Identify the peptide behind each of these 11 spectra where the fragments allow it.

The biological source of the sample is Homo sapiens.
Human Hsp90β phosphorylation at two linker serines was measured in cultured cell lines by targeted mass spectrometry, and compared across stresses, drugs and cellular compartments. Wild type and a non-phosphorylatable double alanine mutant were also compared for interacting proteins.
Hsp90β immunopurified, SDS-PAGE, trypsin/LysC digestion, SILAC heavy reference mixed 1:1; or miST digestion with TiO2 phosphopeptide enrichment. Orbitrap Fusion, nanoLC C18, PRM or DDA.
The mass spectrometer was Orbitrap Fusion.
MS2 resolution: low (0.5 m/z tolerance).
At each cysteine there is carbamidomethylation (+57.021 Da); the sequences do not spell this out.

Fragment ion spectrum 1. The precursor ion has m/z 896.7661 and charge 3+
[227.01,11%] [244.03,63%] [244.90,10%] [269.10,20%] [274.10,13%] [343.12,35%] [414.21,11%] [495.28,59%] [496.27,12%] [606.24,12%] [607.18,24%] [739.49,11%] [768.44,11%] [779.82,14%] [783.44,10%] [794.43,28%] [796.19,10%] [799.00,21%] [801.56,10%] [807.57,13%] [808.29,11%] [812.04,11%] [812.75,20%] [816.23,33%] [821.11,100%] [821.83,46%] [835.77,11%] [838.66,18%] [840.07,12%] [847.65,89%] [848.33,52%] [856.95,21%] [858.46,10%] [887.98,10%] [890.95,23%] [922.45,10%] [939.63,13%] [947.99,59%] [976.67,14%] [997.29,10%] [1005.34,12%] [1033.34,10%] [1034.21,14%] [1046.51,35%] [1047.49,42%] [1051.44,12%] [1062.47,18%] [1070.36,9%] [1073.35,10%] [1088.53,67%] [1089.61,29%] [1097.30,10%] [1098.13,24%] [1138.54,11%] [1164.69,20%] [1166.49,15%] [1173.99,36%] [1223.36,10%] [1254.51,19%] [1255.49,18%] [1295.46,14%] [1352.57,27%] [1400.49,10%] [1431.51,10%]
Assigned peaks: b19-H2O++ (1088.53), b2 (244.03), y4 (495.28), y16++ (947.99), y20++ (1173.99), b3 (343.12), b7 (794.43), y2 (269.10), y20-H2O++ (1164.69), y10 (1166.49), y11 (1295.46), b21+++ (807.57), y17++ (1005.34), y5-NH3 (606.24), y9 (1051.44), y4 isotope (496.27), b4 (414.21), y19++ (1138.54), b2-NH3 (227.01), b18++ (1033.34), y8 (922.45), y22+++ (858.46), y21++ (1223.36), y12 (1431.51), y18++ (1073.35)
First choice: DQVAEK[Label:13C(6)15N(2)]DPTQHK[Label:13C(6)15N(2)]EDEGEIQPENK[Label:13C(6)15N(2)] (99%)

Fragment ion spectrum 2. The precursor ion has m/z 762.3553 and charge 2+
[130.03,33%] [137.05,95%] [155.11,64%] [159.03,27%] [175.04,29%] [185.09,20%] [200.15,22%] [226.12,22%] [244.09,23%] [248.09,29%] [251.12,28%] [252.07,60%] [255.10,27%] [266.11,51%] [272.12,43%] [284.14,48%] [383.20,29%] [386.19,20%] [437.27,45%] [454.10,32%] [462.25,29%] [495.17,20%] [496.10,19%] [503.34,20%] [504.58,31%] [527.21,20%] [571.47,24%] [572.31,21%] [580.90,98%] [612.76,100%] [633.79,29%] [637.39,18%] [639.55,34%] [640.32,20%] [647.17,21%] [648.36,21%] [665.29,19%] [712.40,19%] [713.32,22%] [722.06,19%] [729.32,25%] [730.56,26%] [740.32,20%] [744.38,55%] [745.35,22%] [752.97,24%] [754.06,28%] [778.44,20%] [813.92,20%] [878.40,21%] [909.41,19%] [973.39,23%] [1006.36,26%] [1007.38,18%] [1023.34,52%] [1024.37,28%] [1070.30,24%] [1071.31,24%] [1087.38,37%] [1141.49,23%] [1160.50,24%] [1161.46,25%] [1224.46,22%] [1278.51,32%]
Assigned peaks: y10++ (612.76), y1-H2O (137.05), y1 (155.11), y2-H2O (266.11), y2 (284.14), b3 (437.27), a2 (272.12), y9 (1087.38), y4 (454.10), y3 (383.20), b7++ (462.25), y6 (729.32), b9 (1141.49), y8 (973.39), y10 (1224.46)
First choice: WLHNEDQM[Oxidation]AVEK[Label:13C(6)15N(2)] (99%)

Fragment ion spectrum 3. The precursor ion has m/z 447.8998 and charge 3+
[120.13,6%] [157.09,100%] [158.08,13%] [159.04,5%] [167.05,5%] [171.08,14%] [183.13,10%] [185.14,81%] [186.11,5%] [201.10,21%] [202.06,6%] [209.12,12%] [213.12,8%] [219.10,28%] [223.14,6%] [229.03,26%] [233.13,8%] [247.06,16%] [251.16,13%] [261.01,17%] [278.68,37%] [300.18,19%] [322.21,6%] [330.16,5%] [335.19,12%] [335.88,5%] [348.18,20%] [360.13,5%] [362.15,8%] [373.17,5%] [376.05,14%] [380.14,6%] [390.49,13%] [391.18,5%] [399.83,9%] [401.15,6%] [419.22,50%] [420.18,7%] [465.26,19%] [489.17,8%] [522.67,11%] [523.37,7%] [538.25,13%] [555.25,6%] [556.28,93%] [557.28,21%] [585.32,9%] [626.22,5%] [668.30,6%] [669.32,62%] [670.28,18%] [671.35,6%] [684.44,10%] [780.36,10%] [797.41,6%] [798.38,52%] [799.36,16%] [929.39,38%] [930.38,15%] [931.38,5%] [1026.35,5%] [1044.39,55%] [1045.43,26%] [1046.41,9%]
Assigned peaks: a2 (157.09), y4 (556.28), y1 or b2 (185.14), y5 (669.32), y8 (1044.39), y6 (798.38), y3 (419.22), y7 (929.39), y4++ (278.68), y8 isotope (1045.43), y4 isotope (557.28), y2 (348.18), y7++ (465.26), y5 isotope (670.28), y6 isotope (799.36), y7 isotope (930.38), y4-H2O (538.25), y5++ (335.19), y8++ (522.67), y6-H2O (780.36), y6++ (399.83), y3 isotope (420.18), y3-H2O (401.15), y2-H2O (330.16)
First choice: LALDMEIHAYR[Label:13C(6)15N(4)] (99%)

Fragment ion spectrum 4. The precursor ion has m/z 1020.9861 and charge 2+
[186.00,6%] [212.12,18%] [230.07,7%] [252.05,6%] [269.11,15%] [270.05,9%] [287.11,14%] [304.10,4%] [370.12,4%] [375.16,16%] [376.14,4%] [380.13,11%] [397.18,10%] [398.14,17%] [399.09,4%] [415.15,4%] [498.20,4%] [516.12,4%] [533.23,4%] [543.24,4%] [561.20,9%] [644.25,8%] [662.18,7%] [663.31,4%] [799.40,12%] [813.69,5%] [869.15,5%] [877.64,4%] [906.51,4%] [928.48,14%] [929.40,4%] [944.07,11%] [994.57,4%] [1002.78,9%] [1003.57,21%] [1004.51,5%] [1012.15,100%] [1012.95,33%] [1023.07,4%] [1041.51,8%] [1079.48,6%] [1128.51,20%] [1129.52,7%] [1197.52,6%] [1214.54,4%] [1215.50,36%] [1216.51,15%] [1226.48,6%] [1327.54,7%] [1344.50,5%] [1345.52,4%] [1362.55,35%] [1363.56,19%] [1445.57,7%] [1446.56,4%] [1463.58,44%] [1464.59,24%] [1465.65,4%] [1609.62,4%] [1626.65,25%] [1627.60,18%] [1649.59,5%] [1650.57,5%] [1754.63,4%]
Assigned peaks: precursor-H2O++ (1012.15), y12 (1463.58), y10 (1215.50), y11 (1362.55), y13 (1626.65), y12 isotope (1464.59), y9 (1128.51), y11 isotope (1363.56), y2 (212.12), y13 isotope (1627.60), b4-NH3 (398.14), y3 (375.16), b3-H2O (269.11), y10 isotope (1216.51), y7 (928.48), b3 (287.11), y6 (799.40), b16++ (944.07), b4-H2O (397.18), b5-NH3 (561.20), y8 (1041.51), y12-H2O (1445.57), b6-NH3 (662.18), y9 isotope (1129.52), y10-H2O (1197.52), b2 (186.00), b14-NH3 (1649.59), b14-NH3 isotope (1650.57), b4 (415.15), y7 isotope (929.40), b4-NH3 isotope (399.09), b6-NH3 isotope (663.31), y3 isotope (376.14), a11 (1214.54), y13-NH3 (1609.62)
First choice: QGTQYTFSSIER[Label:13C(6)15N(4)]EEYGK[Label:13C(6)15N(2)] (99%)

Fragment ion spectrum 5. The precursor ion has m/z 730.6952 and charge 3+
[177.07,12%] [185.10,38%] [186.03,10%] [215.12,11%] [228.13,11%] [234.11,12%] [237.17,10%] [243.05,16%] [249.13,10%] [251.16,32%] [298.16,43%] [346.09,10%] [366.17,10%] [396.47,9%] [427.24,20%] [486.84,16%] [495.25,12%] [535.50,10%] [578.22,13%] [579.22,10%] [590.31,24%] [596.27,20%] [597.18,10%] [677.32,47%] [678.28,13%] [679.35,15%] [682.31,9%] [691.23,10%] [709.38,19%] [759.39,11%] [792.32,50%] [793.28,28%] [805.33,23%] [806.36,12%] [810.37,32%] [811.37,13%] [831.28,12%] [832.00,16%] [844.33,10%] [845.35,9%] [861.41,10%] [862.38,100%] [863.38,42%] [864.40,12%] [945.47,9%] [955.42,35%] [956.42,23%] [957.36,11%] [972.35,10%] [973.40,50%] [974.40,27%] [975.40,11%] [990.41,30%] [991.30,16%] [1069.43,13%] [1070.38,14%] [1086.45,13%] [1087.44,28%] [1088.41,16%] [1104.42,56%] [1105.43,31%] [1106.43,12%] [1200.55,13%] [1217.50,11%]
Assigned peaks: y7 (862.38), y9 (1104.42), b7-H2O or b14-H2O++ (792.32), b8 (973.40), y5 (677.32), y2 (298.16), y7 isotope (863.38), y1 (185.10), b8-H2O (955.42), b2 (251.16), b7 (810.37), y9 isotope (1105.43), y8 (990.41), y9-NH3 (1087.44), b8 isotope (974.40), y4 (590.31), y6 (805.33), b8-H2O isotope (956.42), y3 (427.24), b5 (596.27), b6 (709.38), y8 isotope (991.30), y9-NH3 isotope (1088.41), b5-H2O (578.22), y5 isotope (678.28), b7 isotope (811.37), b9 or y9-H2O (1086.45), b10 (1200.55), y6 isotope (806.36), b4 (495.25), y10 (1217.50), b3 (366.17), b6-H2O or y11++ (691.23), b5 isotope (597.18), a8 (945.47)
First choice: LHDETLTYLNQGQSYEIR[Label:13C(6)15N(4)] (99%)

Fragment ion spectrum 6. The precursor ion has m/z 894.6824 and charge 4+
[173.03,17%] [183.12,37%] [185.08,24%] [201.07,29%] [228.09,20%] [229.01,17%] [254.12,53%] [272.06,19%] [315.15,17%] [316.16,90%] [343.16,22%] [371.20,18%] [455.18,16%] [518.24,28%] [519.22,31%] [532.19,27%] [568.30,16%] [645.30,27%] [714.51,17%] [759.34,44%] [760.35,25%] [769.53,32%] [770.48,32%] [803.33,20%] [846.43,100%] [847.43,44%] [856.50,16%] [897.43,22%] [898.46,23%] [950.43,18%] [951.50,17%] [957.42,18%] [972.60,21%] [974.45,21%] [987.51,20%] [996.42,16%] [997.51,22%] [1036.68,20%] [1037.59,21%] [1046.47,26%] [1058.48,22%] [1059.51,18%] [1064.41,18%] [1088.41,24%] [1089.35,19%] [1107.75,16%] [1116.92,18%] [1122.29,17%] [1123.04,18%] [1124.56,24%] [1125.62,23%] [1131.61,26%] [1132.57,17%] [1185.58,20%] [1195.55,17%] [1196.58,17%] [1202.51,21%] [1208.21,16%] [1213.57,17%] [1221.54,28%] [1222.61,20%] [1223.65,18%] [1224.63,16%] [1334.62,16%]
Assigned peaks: none
First choice: unidentified

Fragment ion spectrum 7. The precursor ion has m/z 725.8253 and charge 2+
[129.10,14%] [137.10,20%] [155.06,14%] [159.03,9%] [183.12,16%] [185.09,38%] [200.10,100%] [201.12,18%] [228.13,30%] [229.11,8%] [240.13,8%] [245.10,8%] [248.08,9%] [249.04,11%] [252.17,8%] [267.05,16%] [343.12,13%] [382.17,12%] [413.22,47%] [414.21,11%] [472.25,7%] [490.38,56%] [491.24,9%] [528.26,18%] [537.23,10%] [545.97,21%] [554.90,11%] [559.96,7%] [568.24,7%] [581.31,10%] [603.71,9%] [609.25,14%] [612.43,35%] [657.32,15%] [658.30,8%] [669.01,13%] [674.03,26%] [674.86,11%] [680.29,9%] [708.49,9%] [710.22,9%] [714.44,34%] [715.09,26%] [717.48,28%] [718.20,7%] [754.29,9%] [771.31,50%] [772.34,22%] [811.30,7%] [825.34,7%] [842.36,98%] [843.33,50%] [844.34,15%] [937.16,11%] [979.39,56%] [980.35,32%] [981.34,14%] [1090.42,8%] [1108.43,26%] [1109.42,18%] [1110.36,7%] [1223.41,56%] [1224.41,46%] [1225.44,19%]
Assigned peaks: a2 (200.10), y7 (842.36), y8++ (490.38), y8 (979.39), y10 (1223.41), y7 isotope (843.33), y6 (771.31), y3 (413.22), y10 isotope (1224.41), y1 (185.09), y10++ (612.43), y8 isotope (980.35), b2 (228.13), y9 (1108.43), y6 isotope (772.34), y4 (528.26), y9 isotope (1109.42), y5 (657.32), b5 (609.25), b3 (343.12), y11++ (669.01), y9++ (554.90), y3 isotope (414.21), a5 (581.31), y6-NH3 (754.29), b6 (680.29), y5 isotope (658.30), y9-H2O (1090.42), y7-NH3 (825.34), b4 (472.25)
First choice: NIDEHANEDVER[Label:13C(6)15N(4)] (99%)

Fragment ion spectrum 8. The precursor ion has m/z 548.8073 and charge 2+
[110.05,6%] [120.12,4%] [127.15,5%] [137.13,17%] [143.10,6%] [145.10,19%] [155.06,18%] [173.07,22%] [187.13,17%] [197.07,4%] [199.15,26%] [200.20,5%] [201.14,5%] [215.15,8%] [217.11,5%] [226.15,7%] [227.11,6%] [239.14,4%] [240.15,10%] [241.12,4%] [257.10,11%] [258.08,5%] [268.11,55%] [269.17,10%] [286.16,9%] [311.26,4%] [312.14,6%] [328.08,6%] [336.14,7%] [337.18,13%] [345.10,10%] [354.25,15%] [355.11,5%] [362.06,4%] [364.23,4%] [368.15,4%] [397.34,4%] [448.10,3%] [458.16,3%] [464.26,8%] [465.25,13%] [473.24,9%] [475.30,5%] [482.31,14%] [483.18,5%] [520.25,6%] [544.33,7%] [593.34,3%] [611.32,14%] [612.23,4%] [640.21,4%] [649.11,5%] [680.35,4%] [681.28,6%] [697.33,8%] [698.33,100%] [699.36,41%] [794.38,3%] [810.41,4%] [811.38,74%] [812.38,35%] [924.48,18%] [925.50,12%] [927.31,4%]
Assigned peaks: y6 (698.33), y7 (811.38), b3-H2O (268.11), y6 isotope (699.36), y7 isotope (812.38), b2 (173.07), a2 (145.10), y8 (924.48), y1 or b2-H2O (155.06), y1-H2O (137.13), y3 (354.25), y4 (482.31), y5 (611.32), y3-NH3 (337.18), y4-NH3 (465.25), y8 isotope (925.50), b3 (286.16), y4-H2O (464.26), y2 (226.15), y3-H2O (336.14), y6-NH3 (681.28), y4 isotope (483.18), y3 isotope (355.11), y5 isotope (612.23), y6-H2O (680.35), y5-H2O (593.34), y7-NH3 (794.38)
First choice: ATIISEQQAK[Label:13C(6)15N(2)] (99%)

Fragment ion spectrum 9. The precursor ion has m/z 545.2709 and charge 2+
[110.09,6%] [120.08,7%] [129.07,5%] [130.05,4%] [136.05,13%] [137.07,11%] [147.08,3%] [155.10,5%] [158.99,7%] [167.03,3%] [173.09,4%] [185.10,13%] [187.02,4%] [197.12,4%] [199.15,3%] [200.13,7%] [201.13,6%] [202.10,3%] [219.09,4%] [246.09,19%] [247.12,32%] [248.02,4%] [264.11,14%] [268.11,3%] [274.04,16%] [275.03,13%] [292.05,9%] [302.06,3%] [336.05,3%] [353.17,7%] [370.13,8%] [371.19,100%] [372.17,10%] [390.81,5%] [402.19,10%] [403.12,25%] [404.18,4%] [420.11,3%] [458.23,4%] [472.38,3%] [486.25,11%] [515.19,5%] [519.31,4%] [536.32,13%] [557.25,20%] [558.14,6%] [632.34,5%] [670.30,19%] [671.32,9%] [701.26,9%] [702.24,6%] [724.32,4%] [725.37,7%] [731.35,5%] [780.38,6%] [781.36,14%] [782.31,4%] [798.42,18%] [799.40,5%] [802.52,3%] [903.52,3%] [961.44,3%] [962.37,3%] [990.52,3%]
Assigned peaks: y2 (371.19), b3-NH3 (403.12), y4 (557.25), y5 (670.30), y6 (798.42), b2-H2O (274.04), y6-NH3 (781.36), a2 (264.11), y1 (185.10), precursor-H2O++ (536.32), imm Y (136.05), y3 (486.25), y2 isotope (372.17), b3-H2O (402.19), b2 (292.05), y5 isotope (671.32), b6-H2O (701.26), y2-H2O (353.17), imm W (158.99), y4 isotope (558.14), y6-H2O (780.38), b4-H2O (515.19), y6 isotope (799.40), b3-NH3 isotope (404.18), y6-NH3 isotope (782.31), y1-H2O (167.03), y7 (961.44), b3 (420.11)
First choice: QYQLADWR[Label:13C(6)15N(4)] (99%)

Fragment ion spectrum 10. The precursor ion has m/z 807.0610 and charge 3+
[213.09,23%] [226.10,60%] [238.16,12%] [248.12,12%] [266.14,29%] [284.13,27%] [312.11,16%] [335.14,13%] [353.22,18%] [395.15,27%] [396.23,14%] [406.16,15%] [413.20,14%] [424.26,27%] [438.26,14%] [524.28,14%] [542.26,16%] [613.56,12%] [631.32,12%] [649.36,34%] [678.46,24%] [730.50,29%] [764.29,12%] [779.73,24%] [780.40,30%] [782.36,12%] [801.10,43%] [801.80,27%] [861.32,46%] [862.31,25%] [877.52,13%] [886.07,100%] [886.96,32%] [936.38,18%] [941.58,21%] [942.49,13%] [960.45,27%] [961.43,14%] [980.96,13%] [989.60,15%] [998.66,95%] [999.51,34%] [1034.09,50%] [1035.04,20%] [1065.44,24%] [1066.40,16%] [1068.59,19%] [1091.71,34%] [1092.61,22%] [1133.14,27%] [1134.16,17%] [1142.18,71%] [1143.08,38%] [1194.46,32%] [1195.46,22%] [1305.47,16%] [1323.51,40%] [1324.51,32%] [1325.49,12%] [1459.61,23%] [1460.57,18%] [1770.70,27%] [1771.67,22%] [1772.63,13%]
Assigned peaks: y14++ (886.07), y16++ (998.66), y19++ (1142.18), y17++ (1034.09), b8 (861.32), precursor-H2O+++ (801.10), y10 (1323.51), b6 (649.36), y18++ (1091.71), y10 isotope (1324.51), y9 (1194.46), y2-H2O (266.14), y11++ (730.50), y14 (1770.70), y3-H2O (395.15), b9 (960.45), b19++ or y19-H2O++ (1133.14), y2 (284.13), b4 (424.26), b8 isotope (862.31), y12++ (779.73), y8 (1065.44), b4++ (213.09), y11 (1459.61), y9 isotope (1195.46), y14 isotope (1771.67), b18++ (1068.59), y7 (936.38), b3 (353.22), y11 isotope (1460.57), y10-H2O (1305.47), y8 isotope (1066.40), y4 (542.26), y16-H2O++ (989.60), b4-H2O (406.16), y3 (413.20), y4-H2O or y8-H2O++ (524.28), b9 isotope (961.43), b3-H2O (335.14), b2 (238.16), b6-H2O (631.32), b11++ (613.56)
First choice: K[Label:13C(6)15N(2)]TDAPQPDVK[Label:13C(6)15N(2)]EEEEEK[Label:13C(6)15N(2)]EEEK[Label:13C(6)15N(2)] (99%)

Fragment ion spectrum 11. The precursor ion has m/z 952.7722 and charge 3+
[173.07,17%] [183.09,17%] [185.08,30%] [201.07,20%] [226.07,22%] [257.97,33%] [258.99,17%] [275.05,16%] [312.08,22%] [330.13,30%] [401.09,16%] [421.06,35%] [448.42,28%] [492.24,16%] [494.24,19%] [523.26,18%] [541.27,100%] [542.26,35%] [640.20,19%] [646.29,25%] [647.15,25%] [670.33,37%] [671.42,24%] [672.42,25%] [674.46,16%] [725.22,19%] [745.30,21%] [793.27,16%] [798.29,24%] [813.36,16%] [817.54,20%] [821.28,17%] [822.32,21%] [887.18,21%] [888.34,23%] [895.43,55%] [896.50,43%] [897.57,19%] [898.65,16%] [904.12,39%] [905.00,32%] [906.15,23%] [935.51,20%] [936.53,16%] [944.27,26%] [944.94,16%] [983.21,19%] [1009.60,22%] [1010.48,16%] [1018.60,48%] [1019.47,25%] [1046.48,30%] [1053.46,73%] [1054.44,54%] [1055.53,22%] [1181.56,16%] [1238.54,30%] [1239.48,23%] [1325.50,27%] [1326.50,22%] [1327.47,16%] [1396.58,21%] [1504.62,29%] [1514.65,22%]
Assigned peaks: y5 (541.27), y10 (1053.46), y8 (895.43), y10 isotope (1054.44), y21++ (1018.60), y6 (670.33), y5 isotope (542.26), y1 (185.08), y12 (1238.54), b10 (1046.48), b3 (330.13), y8++ (448.42), y13 (1325.50), y7 (798.29), y12 isotope (1239.48), b3-H2O (312.08), y21-H2O++ (1009.60), y13 isotope (1326.50), y14 (1396.58), b2 (201.07), b6-H2O (640.20), y5-H2O (523.26), b7 (821.28), b2-H2O (183.09), a2 (173.07), a7 (793.27), b4 (401.09), y11 (1181.56)
First choice: VTEAPCYPGAPSTEASGQTGPQEPTSAR[Label:13C(6)15N(4)] (99%)